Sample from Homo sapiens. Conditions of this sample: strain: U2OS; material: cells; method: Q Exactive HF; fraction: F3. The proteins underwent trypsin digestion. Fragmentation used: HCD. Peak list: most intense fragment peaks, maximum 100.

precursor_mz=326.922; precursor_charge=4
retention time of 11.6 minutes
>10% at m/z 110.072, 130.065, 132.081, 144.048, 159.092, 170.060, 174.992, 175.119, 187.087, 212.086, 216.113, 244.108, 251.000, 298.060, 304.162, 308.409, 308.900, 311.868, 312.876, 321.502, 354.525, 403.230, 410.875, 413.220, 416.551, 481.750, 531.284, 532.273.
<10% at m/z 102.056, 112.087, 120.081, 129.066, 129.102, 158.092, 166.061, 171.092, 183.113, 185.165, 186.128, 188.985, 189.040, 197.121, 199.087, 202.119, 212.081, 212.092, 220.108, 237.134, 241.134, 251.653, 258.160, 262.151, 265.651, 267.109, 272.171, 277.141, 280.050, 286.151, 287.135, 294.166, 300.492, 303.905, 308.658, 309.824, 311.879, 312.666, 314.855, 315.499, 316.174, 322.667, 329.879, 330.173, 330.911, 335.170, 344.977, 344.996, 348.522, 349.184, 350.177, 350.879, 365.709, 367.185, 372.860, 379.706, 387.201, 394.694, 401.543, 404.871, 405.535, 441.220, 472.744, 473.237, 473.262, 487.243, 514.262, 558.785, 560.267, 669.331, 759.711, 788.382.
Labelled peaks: imm E (102.06); imm H (110.07); imm R-NH3 (112.09); y1-NH3 (158.09); imm W (159.09); y1 (175.12); y3++ (202.12); a2 (216.11); internal VH (237.13); b2 (244.11); internal HE (267.11); y2-H2O (286.15); y2-NH3 (287.14); internal HR (294.17); y2 (304.16); y9++++ (312.67); y7+++ (321.50); prec-NH3++++ (322.67); y5++ (335.17); y8+++ (354.53); b6++ (387.20); y3 (403.23); y6++ (413.22); y9+++ (416.55); y7-H2O++ (472.74); y7-NH3++ (473.24); y7++ (481.75); y4-H2O (514.26); y8++ (531.28); y4 (532.27); internal HRHE (560.27); y5 (669.33)
Best match: GWVHRHEVER
Estimated probability: 0.99
Runners-up: nothing close
Modifications: none
Formula: C57H85N21O15
Calculated mass: 1303.6534 Da
Bond coverage: 9 of 9
Species: Homo sapiens